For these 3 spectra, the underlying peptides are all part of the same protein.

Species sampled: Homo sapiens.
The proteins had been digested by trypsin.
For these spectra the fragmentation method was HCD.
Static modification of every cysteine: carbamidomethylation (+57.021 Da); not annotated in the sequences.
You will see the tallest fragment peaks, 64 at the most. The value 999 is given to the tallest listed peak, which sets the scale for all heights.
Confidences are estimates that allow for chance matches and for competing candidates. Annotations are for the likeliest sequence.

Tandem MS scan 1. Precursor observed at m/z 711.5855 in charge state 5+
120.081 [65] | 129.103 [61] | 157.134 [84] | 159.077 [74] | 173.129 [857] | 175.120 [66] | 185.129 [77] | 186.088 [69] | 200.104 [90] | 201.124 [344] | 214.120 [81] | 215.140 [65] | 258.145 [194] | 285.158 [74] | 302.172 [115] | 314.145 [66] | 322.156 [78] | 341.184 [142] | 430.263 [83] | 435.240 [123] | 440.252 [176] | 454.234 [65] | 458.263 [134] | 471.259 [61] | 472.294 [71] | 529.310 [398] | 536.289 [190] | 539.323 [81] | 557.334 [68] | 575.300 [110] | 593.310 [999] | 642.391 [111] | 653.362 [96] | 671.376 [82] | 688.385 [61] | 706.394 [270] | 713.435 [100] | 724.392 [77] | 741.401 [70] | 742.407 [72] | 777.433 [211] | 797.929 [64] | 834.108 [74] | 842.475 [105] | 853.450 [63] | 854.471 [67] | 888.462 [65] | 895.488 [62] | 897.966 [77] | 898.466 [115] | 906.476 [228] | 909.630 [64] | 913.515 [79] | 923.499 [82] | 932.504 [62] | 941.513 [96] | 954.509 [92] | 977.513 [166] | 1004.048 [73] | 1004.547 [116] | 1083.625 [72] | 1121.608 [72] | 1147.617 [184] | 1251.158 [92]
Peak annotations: 175.120 = y1, 322.156 = y2, 435.240 = y3, 536.289 = y4, 593.310 = y5, 706.394 = y6, 777.433 = y7, 906.476 = y8, 977.513 = y9, 1147.617 = y11, 1004.048 = y18^2, 834.108 = y23^3, 895.488 = y25^3, 201.124 = b2, 302.172 = b3, 458.263 = b5, 557.334 = b6, 671.376 = b7, 742.407 = b8, 941.513 = b10, 472.294 = y4-64, 529.310 = y5-64, 575.300 = y5-18, 642.391 = y6-64, 688.385 = y6-18, 713.435 = y7-64, 842.475 = y8-64, 888.462 = y8-18, 1083.625 = y11-64, 341.184 = b4-18, 440.252 = b5-18, 539.323 = b6-18, 653.362 = b7-18, 853.450 = b9-17, 923.499 = b10-18, 173.129 = a2, 913.515 = a10, 157.134 = internal AL-28, 159.077 = internal TG, 185.129 = internal AL, 186.088 = internal NA, 200.104 = internal AQ, 214.120 = internal VN, 215.140 = internal LT, 258.145 = internal TGV, 285.158 = internal VNA, 314.145 = internal NAQ, 120.081 = immonium F, 1004.547 = y18^2 M+1
Putative peptide: SLTGVVNAQALTSAFSPHTKPWIGLAEALGTLM(ox)R (very high)

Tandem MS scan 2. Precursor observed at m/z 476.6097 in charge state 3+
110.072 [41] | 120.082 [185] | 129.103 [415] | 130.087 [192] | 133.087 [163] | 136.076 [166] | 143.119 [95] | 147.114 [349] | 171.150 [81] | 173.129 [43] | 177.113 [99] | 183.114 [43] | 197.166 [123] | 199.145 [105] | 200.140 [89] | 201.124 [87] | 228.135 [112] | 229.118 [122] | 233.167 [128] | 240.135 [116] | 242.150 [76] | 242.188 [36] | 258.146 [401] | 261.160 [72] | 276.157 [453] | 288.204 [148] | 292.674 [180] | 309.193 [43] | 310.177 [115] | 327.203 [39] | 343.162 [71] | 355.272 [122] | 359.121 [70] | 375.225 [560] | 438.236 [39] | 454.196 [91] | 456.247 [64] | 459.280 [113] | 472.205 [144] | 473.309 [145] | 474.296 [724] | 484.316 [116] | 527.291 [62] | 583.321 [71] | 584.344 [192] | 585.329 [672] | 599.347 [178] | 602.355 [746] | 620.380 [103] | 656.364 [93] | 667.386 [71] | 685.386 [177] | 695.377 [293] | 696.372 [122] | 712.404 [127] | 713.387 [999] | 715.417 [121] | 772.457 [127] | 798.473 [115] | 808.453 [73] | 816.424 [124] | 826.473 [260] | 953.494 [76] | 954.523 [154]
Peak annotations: 147.114 = y1, 276.157 = y2, 375.225 = y3, 474.296 = y4, 602.355 = y5, 772.457 = y7, 242.188 = b2, 355.272 = b3, 484.316 = b4, 599.347 = b5, 656.364 = b6, 713.387 = b7, 826.473 = b8, 954.523 = b9, 129.103 = y1-18, 130.087 = y1-17, 258.146 = y2-18, 584.344 = y5-18, 585.329 = y5-17, 292.674 = y5-18^2, 695.377 = b7-18, 808.453 = b8-18, 798.473 = a8, 171.150 = internal VV-28, 199.145 = internal VV, 200.140 = internal QV-28, 201.124 = internal VE-28, 228.135 = internal QV, 229.118 = internal VE, 242.150 = internal LQ, 327.203 = internal QVV, 343.162 = internal DGGL, 359.121 = internal Q(deam)DGG, 456.247 = internal QVVE
Putative peptide: KILQ(deam)DGGLQVVEK (very high)

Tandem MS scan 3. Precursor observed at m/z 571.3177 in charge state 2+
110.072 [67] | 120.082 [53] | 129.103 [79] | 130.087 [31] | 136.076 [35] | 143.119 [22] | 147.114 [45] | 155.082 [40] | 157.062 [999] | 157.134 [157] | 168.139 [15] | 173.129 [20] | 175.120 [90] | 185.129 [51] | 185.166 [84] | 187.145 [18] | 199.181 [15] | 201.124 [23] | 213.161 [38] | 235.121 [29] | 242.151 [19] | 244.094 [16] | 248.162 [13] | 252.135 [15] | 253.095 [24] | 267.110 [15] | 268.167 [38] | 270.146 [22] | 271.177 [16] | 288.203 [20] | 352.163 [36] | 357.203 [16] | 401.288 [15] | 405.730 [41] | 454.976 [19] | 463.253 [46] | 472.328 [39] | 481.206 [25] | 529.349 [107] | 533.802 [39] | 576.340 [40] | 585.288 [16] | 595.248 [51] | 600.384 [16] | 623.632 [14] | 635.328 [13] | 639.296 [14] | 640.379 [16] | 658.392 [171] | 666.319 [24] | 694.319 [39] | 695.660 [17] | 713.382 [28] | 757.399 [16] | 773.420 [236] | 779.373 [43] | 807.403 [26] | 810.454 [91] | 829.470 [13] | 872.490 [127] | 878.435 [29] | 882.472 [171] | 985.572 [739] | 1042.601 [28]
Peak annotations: 175.120 = y1, 288.203 = y2, 401.288 = y3, 472.328 = y4, 529.349 = y5, 658.392 = y6, 773.420 = y7, 872.490 = y8, 985.572 = y9, 1042.601 = y10, 157.062 = b2, 270.146 = b3, 271.177 = y2-17, 640.379 = y6-18, 252.135 = b3-18, 242.151 = a3, 157.134 = internal AL-28, 185.129 = internal AL, 185.166 = internal IV-28, 213.161 = internal IV
Putative peptide: (ac)-GGIVDEGALLR (very high)

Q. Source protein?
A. D-3-phosphoglycerate dehydrogenase (PHGDH, O43175).

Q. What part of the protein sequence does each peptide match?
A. KILQDGGLQVVEK (21-33), GGIVDEGALLR (237-247), SLTGVVNAQALTSAFSPHTKPWIGLAEALGTLMR (311-344).

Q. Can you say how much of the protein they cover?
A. The coverage comes to 58 of 533 residues, or 11%.